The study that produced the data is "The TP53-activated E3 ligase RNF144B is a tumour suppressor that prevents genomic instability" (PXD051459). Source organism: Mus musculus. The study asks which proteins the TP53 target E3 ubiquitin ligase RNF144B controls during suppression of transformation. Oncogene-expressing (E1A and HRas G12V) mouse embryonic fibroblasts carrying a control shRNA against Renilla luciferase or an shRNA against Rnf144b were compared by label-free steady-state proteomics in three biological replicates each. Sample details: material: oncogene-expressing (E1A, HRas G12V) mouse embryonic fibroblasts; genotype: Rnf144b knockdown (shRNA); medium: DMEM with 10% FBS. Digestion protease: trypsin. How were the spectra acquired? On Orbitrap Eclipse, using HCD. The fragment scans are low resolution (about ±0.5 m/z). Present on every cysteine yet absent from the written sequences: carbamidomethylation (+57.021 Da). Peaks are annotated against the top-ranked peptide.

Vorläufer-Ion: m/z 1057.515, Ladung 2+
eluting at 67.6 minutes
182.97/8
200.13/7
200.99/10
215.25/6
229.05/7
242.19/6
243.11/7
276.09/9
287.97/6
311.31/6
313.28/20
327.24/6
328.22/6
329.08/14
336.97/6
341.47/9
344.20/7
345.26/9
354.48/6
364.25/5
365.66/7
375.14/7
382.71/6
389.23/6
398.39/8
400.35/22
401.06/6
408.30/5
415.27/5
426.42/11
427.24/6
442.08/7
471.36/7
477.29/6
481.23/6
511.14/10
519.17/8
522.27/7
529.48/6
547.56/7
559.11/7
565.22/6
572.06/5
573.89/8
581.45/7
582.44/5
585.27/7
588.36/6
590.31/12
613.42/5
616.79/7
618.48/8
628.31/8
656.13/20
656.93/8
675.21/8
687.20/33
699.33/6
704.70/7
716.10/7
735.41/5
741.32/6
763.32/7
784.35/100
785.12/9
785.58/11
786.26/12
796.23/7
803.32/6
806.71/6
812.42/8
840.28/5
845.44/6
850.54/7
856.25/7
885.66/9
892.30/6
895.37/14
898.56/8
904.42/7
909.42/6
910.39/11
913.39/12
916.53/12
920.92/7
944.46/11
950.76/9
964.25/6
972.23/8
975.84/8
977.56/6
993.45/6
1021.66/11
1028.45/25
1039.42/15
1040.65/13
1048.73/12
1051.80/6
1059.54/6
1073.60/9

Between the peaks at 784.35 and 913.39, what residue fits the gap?
For a gap of 129.04, the match is glutamate (E), with residue mass 129.04.

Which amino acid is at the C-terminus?
Lysine (K)

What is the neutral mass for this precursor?
2113.015 Da, which is the difference m/z − 1.00728 multiplied by 2.

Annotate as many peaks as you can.
364.25 y3 | 590.31 y5 | 687.20 y6 | 784.35 y7 | 913.39 y8 | 1028.45 y9 | 200.99 b2 | 329.08 b3 | 400.35 b4 | 675.21 b6 | 803.32 b7 | 916.53 b8 | 895.37 y8-H2O | 786.26 b7-NH3 | 898.56 b8-H2O | 519.17 a5 | 1048.73 precursor-H2O++

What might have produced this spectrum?
1) SIQAFQQIAVDEPPPEGCK 99%

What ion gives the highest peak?
The m/z 784.35 peak is y7, meaning the last 7 residues (PPPEGCK), charge 1+.

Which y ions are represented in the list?
y3, y5, y6, y7, y8 and y9.

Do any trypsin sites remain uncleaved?
None were missed.